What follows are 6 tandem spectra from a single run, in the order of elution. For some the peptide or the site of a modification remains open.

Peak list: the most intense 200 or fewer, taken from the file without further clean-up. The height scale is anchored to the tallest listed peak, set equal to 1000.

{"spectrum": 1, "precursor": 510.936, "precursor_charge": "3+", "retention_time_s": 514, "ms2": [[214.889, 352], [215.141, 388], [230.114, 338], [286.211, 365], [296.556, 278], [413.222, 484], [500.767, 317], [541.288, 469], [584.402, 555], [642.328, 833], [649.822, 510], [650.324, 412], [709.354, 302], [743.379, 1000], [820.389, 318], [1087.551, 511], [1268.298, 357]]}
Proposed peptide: LTQTSGK(+72.02)TTQTHR, strong, 90%
Molecular formula: C62H107N21O24 | Measured neutral mass: 1529.786 Da | Stretches of unproven order: Q3-T4, G6-K7, T11-R13
Peaks accounted for: 215.14 is b2, 230.11 is int. TQ, 413.22 is y3, 500.77 is y8(2+), 541.29 is y4, 642.33 is y5, 649.82 is y11-H2O(2+), 650.32 is y11-H2O(2+)+i, 709.35 is y12(2+), 743.38 is y6, 1087.55 is y9

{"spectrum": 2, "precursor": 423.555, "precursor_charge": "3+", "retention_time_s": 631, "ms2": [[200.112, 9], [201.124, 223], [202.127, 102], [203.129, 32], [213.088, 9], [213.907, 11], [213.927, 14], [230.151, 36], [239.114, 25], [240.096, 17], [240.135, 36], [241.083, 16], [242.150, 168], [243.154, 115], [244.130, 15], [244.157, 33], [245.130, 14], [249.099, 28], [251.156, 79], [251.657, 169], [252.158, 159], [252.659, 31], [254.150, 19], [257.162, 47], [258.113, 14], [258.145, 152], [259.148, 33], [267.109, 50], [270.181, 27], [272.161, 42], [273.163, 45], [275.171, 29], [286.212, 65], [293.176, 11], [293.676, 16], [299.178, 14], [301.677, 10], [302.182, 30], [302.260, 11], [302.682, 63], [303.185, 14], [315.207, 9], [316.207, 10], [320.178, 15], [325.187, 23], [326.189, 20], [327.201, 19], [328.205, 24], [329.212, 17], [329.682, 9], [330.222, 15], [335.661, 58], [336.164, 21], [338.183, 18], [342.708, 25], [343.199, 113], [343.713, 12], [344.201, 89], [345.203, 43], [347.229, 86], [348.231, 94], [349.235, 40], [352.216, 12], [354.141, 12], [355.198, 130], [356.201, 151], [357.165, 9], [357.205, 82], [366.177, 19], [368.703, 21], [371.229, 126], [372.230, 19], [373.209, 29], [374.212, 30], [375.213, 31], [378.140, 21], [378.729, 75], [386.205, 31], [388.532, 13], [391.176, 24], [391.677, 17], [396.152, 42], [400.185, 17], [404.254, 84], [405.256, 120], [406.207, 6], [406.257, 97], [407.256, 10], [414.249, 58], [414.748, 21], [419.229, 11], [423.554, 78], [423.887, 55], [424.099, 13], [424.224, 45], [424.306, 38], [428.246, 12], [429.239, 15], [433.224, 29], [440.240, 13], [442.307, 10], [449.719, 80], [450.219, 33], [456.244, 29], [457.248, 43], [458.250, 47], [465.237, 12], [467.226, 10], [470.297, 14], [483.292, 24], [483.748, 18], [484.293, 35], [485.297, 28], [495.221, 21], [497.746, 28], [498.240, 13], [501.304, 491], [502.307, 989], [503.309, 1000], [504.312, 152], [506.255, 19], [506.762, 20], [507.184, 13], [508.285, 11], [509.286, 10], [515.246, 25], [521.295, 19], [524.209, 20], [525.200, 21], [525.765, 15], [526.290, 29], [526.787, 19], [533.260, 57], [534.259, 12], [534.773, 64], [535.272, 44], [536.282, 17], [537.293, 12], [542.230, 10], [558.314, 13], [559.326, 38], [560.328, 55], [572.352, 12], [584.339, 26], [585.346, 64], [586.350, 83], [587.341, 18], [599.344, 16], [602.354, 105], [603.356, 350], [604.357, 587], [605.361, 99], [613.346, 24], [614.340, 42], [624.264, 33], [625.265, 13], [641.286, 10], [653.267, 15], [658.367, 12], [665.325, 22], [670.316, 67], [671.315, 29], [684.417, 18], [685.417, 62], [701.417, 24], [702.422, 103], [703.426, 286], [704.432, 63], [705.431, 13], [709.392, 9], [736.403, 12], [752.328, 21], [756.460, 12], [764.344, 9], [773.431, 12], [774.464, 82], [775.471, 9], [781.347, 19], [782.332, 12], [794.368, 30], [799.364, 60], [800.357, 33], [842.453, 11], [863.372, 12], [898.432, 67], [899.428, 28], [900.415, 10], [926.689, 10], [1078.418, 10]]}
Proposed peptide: K(+72.02)GIVEHEEQK, weak, 40%
Measured neutral mass: 1267.643 Da
Peaks accounted for: 230.15 is a2, 240.14 is b2-H2O, 257.16 is y2-H2O, 258.15 is b2, 259.15 is b2+i, 275.17 is y2, 335.66 is y5(2+), 336.16 is y5(2+)+i, 368.70 is b6(2+), 371.23 is b3, 372.23 is b3+i, 386.21 is y3-H2O, 391.18 is y6-H2O(2+), 391.68 is y6-H2O(2+)+i, 400.19 is y6(2+), 423.55 is precursor(3+), 423.89 is precursor(3+)+i, 424.22 is precursor(3+)+2i, 433.22 is b7(2+), 449.72 is y7(2+), 450.22 is y7(2+)+i, 470.30 is b4, 497.75 is b8(2+), 506.26 is y8(2+), 515.25 is y4-H2O, 525.77 is y9-H2O(2+), 533.26 is y4, 534.26 is y4+i, 534.77 is y9(2+), 535.27 is y9(2+)+i, 599.34 is b5, 670.32 is y5, 671.32 is y5+i, 736.40 is b6, 781.35 is y6-H2O, 782.33 is y6-NH3, 799.36 is y6, 898.43 is y7, 899.43 is y7+i

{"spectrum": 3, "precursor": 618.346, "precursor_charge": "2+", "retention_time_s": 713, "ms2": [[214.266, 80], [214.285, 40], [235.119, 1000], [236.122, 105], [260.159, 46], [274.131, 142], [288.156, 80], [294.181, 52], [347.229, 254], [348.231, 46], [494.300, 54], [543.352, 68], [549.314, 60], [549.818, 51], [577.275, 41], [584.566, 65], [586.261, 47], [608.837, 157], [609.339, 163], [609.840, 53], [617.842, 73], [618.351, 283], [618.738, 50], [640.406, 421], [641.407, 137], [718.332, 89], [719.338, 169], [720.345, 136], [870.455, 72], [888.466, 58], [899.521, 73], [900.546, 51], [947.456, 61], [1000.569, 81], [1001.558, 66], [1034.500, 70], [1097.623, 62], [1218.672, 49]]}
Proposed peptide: HPTGTTPPVK(+72.02)K via the M+1 peak, moderate, 75%
Measured neutral mass: 1234.677 Da (M+1 peak)
Peaks accounted for: 235.12 is b2, 236.12 is b2+i, 294.18 is int. PPV, 347.23 is y2, 348.23 is y2+i, 494.30 is int. PPVK(+72.02), 543.35 is y4, 549.31 is y10(2+), 549.82 is y10(2+)+i, 577.28 is b6-H2O, 608.84 is precursor-H2O(2+), 609.34 is precursor-H2O(2+)+i, 609.84 is precursor-H2O(2+)+2i, 617.84 is precursor(2+), 640.41 is y5, 641.41 is y5+i, 870.46 is b9-H2O, 888.47 is b9, 899.52 is y8, 1000.57 is y9, 1097.62 is y10

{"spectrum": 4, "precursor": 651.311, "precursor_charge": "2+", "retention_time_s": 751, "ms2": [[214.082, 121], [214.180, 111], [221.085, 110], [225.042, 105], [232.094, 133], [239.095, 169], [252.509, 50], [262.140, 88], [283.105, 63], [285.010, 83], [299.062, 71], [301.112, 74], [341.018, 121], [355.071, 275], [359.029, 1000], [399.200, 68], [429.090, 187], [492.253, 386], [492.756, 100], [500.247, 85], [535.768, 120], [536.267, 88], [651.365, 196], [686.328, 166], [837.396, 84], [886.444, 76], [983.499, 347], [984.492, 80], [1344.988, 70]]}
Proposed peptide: SGSSPK(+72.02)WTHDK, moderate, 75%
Measured neutral mass: 1300.607 Da
Peaks accounted for: 214.08 is b3-H2O, 232.09 is b3, 262.14 is y2, 301.11 is b4-H2O, 399.20 is y3, 492.25 is y7(2+), 492.76 is y7(2+)+i, 500.25 is y4, 535.77 is y8(2+), 536.27 is y8(2+)+i, 686.33 is y5, 837.40 is int. PK(+72.02)WTHD, 886.44 is y6, 983.50 is y7

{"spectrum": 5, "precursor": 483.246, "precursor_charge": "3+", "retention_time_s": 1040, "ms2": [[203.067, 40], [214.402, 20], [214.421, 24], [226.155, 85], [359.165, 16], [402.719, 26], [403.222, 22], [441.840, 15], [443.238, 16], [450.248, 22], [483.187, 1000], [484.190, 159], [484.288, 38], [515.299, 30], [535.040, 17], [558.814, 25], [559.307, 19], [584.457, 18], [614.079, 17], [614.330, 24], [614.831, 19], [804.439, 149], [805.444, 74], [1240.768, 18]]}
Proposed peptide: SDESPKPGK(+72.02)FQR, very weak, 35%
Measured neutral mass: 1446.716 Da
Peaks accounted for: 203.07 is b2, 226.16 is int. PK, 402.72 is y6(2+), 403.22 is y6(2+)+i, 450.25 is y3, 515.30 is y8(2+), 558.81 is y9(2+), 614.33 is y10-H2O(2+), 614.83 is y10-H2O(2+)+i, 804.44 is y6, 805.44 is y6+i

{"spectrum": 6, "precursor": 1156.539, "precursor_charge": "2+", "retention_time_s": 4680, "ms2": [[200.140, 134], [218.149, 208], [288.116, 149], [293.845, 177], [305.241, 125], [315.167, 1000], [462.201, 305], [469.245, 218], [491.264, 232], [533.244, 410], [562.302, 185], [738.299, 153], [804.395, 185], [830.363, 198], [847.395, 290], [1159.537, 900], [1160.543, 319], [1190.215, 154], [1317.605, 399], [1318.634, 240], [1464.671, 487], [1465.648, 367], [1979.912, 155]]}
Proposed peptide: NK(+72.02)M(+15.99)ASNIFGTPEENQASWAK via the M+1 peak, strong, 90%
Molecular formula: C99H151N27O35S | Measured neutral mass: 2311.063 Da (M+1 peak) | Stretches of unproven order: N1-K2, S5-I7, G9-T10, P11-E13, N14-Q15, S17-W18, A19-K20
Peaks accounted for: 200.14 is y2-H2O, 218.15 is y2, 315.17 is b2, 462.20 is b3, 491.26 is y4, 533.24 is b4, 562.30 is y5, 804.40 is y7, 830.36 is b7-NH3, 847.40 is b7, 1159.54 is y10, 1160.54 is y10+i, 1317.61 is y12, 1464.67 is y13, 1979.91 is y18-NH3

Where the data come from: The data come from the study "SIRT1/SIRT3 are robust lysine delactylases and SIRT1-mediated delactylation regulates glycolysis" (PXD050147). Sample: Homo sapiens. Conditions of this sample: strain: HepG2; material: cells; health: hepatoblastoma; genotype: wild type; extract: lysine lactylation peptide enrichment (pan anti-Kla). Enzyme: trypsin. The measurements used Q Exactive HF as the mass spectrometer and HCD for fragmentation.